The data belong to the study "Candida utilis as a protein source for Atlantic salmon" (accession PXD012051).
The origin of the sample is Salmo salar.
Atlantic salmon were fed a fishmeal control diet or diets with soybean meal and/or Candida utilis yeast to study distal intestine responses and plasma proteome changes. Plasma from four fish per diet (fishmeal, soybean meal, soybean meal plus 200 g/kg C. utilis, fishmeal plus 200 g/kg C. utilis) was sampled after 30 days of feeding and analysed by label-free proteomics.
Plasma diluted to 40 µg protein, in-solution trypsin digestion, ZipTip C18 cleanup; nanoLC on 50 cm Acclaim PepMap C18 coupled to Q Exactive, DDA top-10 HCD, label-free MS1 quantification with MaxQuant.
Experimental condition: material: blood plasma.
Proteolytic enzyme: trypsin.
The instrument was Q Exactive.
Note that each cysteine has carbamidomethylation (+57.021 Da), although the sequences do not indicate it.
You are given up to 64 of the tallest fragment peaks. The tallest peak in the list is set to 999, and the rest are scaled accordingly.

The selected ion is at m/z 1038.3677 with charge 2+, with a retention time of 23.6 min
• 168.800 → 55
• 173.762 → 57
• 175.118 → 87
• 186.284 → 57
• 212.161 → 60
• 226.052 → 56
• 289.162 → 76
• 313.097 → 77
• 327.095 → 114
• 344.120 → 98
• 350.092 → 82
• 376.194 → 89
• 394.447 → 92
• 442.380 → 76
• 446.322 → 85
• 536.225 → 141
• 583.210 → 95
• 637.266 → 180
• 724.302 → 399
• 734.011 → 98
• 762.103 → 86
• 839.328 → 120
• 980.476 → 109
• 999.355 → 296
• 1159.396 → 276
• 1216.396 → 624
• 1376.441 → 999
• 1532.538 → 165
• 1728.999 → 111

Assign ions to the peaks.
y1 = 175.118; y2 = 289.162; int. GGND = 344.120; y3 = 376.194; y4 = 536.225; b7-H2O = 583.210; y5 = 637.266; y6 = 724.302; y7 = 839.328; y8 = 999.355; y9 = 1159.396; y10 = 1216.396; y11 = 1376.441; y13 = 1532.538

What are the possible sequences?
EAGGNDGVCGCCDSTCSNR (99%)